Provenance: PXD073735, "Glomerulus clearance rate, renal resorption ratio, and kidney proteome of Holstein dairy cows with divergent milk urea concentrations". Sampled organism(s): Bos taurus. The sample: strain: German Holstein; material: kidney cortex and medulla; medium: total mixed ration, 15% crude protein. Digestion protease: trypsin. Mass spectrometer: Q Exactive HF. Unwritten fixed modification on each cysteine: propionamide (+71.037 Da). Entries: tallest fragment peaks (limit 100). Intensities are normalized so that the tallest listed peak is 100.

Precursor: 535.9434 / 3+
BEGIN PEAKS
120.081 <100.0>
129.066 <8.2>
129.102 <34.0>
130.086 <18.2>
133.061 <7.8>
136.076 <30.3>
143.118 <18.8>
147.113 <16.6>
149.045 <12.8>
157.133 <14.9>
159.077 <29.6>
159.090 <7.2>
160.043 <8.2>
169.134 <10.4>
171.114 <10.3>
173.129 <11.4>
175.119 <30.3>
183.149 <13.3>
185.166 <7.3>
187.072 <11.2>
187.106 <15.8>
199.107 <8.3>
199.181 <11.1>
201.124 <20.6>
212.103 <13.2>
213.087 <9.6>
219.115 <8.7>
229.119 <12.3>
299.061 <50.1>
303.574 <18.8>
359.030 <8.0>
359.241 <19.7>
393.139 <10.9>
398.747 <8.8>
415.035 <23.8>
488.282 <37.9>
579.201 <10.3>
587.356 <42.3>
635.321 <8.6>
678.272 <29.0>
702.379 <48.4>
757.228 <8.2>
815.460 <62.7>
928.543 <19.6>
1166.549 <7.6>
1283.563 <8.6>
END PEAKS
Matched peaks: 175.119 y1, 359.241 y3, 488.282 y4, 587.356 y5, 702.379 y6, 815.460 y7, 928.543 y8, 187.072 b2, 579.201 b5, 678.272 b6, 159.077 a2, 201.124 int. LD-CO, 229.119 int. LD, 393.139 int. YDN, 136.076 Y immonium
Rank 1: DAYDNVILDVELAR
P(correct): 99%
Mass error: +2.3 ppm; Backbone bonds with an ion: 9 of 13; Source protein: Proline dehydrogenase 1, mitochondrial (PRODH, Q148G5); Protein positions: 418-431; Neutral mass: 1604.808 Da